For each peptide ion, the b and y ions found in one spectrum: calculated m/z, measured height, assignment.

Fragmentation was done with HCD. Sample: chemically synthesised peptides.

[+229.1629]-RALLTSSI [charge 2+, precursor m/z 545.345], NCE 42
132.102	74	y1
219.134	100	y2
342.242	34	b4 2+
386.271	24	b1
392.766	50	b5 2+
436.282	55	b6 2+
457.308	14	b2
479.798	36	b7 2+
570.393	35	b3
683.477	37	b4
871.556	18	b6

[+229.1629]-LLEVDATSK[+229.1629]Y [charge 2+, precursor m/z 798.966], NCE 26
343.254	3	b1
456.338	2	b2
585.381	3	b3
684.449	2	b4
708.429	5	b9 2+
727.419	1	y4
798.456	100	y5
799.476	11	b5
913.483	3	y6
1012.551	3	y7
1141.594	4	y8
1254.678	5	y9

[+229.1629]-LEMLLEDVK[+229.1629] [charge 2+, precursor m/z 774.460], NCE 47
343.254	55	b1
376.276	42	y1
472.297	100	b2
473.295	23	y6 2+
475.344	42	y2
590.371	8	y3
603.337	48	b3
716.421	21	b4
719.414	5	y4
829.505	6	b5
832.498	4	y5
945.582	1	y6
958.548	3	b6
1073.575	6	b7

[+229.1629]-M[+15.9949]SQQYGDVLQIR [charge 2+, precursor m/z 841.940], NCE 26
175.119	32	y1
288.203	5	y2
377.206	15	b1
416.262	7	y3
464.238	5	b2
529.346	9	y4
592.296	10	b3
628.414	100	y5
720.355	9	b4
743.441	5	y6
800.462	18	y7
883.418	8	b5
963.526	17	y8
1055.467	64	b7
1091.584	13	y9
1154.535	8	b8
1219.643	13	y10
1267.619	8	b9
1306.675	33	y11
1395.678	9	b10

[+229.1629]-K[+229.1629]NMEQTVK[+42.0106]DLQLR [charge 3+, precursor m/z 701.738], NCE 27
175.119	31	y1
288.203	6	y2
294.218	9	b1 2+
351.239	9	b2 2+
407.743	4	y6 2+
416.262	7	y3
416.759	17	b3 2+
457.277	3	y7 2+
481.281	63	b4 2+
529.346	82	y4
545.310	45	b5 2+
595.834	45	b6 2+
636.351	8	y10 2+
644.373	16	y5
645.368	53	b7 2+
730.421	22	b8 2+
787.934	100	b9 2+
814.478	19	y6
844.476	9	b10 2+
908.506	12	b11 2+
913.547	9	y7
965.048	7	b12 2+
1014.594	9	y8
1142.653	10	y9
1271.695	2	y10

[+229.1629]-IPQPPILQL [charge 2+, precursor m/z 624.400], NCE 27
132.102	1	y1
260.160	24	y2
343.254	17	b1
373.245	16	y3
440.307	2	b2
568.366	100	b3
665.418	2	b4
680.434	27	y6
875.555	67	b6
905.545	4	y8
988.639	54	b7

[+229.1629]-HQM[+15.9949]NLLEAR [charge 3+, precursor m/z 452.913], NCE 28
175.119	8	y1
184.118	3	b1 2+
244.645	2	y4 2+
246.156	43	y2
248.147	44	b2 2+
301.187	2	y5 2+
321.665	39	b3 2+
367.229	52	b1
375.199	42	y3
378.687	100	b4 2+
431.726	2	y7 2+
435.229	40	b5 2+
488.283	91	y4
491.771	3	b6 2+
495.288	15	b2
495.755	5	y8 2+
556.292	5	b7 2+
601.367	22	y5
642.323	3	b3
715.410	25	y6
756.366	7	b4
862.445	3	y7
869.450	1	b5

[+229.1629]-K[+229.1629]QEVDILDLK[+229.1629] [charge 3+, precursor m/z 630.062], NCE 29
294.218	2	b1 2+
376.276	9	y1
422.768	22	b3 2+
472.302	15	b4 2+
489.360	30	y2
529.816	100	b5 2+
586.358	49	b6 2+
604.387	29	y3
642.900	44	b7 2+
700.414	67	b8 2+
717.471	21	y4
756.956	14	b9 2+
830.555	26	y5
945.582	10	y6
1044.650	7	y7

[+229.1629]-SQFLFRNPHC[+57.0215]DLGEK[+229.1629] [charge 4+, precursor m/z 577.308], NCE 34
317.202	2	b1
376.276	36	y1
445.261	17	b2
452.917	6	b9 3+
504.795	13	b6 2+
505.318	22	y2
506.261	6	b10 3+
544.274	3	y7 2+
544.603	91	b11 3+
561.817	56	b7 2+
562.340	100	y3
582.298	5	b12 3+
592.329	15	b3
592.800	1	y8 2+
601.305	6	b13 3+
610.343	22	b8 2+
675.424	24	y4
678.872	41	b9 2+
705.413	6	b4
727.872	3	y10 2+
790.451	18	y5
801.406	5	y11 2+
816.401	19	b11 2+
852.482	3	b5
901.454	1	b13 2+
950.481	6	y6
1122.626	1	b7